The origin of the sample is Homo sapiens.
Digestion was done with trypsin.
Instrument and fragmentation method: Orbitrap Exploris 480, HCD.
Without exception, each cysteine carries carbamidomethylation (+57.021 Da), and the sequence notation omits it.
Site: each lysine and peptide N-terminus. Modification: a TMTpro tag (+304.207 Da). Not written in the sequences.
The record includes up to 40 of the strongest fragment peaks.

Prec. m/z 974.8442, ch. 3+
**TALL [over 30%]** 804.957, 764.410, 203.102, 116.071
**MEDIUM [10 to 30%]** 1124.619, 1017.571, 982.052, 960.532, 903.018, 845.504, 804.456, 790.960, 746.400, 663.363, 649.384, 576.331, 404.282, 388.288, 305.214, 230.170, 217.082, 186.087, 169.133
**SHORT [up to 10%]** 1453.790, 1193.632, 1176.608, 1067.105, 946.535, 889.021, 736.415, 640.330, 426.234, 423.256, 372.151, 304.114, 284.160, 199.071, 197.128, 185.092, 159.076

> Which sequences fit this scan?
VGDSTPVSEKPVSAAVDANASESP [very strong]

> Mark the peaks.
116.071	y1
159.076	int(SA)
169.133	int(PV-CO)
185.092	y2-H2O
186.087	int(AN)
197.128	int(PV)
199.071	int(SE-H2O)
203.102	y2
217.082	int(SE)
284.160	int(PVS)
304.114	int(DST)
305.214	tag ion
372.151	int(DANA)
404.282	b1
426.234	int(PVSAA)
576.331	b3
649.384	int(SEK)
663.363	b4
736.415	a5
746.400	b5-H2O
764.410	b5
804.957	b10 2+
845.504	int(PVSEK)
903.018	b12 2+
946.535	b13 2+
960.532	b7
982.052	b14 2+
1017.571	b15 2+
1067.105	b16 2+
1124.619	b17 2+
1176.608	b9

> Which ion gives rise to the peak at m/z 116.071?
Ion: y1. m/z: 116.071. Corresponds to the last residue (P), charge 1+.

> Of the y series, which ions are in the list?
y1 and y2.